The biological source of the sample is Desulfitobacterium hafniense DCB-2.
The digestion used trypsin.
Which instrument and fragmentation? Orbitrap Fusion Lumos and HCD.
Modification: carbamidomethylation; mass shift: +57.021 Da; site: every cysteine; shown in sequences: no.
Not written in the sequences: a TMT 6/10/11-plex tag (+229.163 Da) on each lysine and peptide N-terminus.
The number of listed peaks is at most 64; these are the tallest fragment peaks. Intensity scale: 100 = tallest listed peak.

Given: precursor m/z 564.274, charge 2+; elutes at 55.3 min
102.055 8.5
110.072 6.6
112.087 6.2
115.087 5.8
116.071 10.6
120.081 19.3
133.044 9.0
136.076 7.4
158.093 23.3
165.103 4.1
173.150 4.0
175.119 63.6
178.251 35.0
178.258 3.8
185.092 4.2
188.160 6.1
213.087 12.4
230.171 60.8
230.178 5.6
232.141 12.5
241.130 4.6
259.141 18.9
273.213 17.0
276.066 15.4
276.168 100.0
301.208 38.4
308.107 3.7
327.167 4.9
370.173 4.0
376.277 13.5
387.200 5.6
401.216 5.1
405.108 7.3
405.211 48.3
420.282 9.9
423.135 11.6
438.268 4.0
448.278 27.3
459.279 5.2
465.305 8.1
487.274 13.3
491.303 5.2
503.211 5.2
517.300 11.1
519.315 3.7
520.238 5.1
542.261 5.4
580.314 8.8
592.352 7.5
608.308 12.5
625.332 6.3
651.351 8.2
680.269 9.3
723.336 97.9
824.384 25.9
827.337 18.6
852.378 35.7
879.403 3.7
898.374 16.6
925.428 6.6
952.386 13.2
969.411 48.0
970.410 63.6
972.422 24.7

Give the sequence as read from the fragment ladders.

Precursor (2+) at m/z 564.274: neutral mass 1126.533 Da.

y ladder (C-terminus first), start = water + proton (19.018):
y1 175.119: +156.101 = R
y2 276.168: +101.049 = T
y3 405.211: +129.043 = E
y4 520.238: +115.027 = D
y5 680.269: +160.031 = C(+57.02)
y6 827.337: +147.068 = F
Spacing between the final y ion and MH+: 300.20 = A with the terminal +229.16

The b ions, taken from the N-terminus, build up from a proton (1.007):
b1 301.208: +300.201 = A with the terminal +229.16
b2 448.278: +147.070 = F
b3 608.308: +160.030 = C(+57.02)
b4 723.336: +115.028 = D
b5 852.378: +129.042 = E
From the last b ion up to MH+ less water: 257.15 = maybe R + T; order not shown

The peptide comes out as AFCDETR, calculated mass 1126.528 Da.

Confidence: almost certain, 99%
Peak labels:
y2: 276.168
b4: 723.336
y1: 175.119
cleaved tag: 230.171
y3: 405.211
b1: 301.208
b5: 852.378
b2: 448.278
a5: 824.384
y1-NH3: 158.093
imm. F: 120.081
y2-NH3: 259.141
y6: 827.337
a1: 273.213
int CD: 276.066
b3: 608.308
int FCD: 423.135
a2: 420.282
y5: 680.269
imm. C(cam): 133.044
a3: 580.314
imm. E: 102.055
int CDE: 405.108
imm. R-NH3: 112.087
y3-H2O: 387.200
y4-NH3: 503.211
y4: 520.238
int FC: 308.107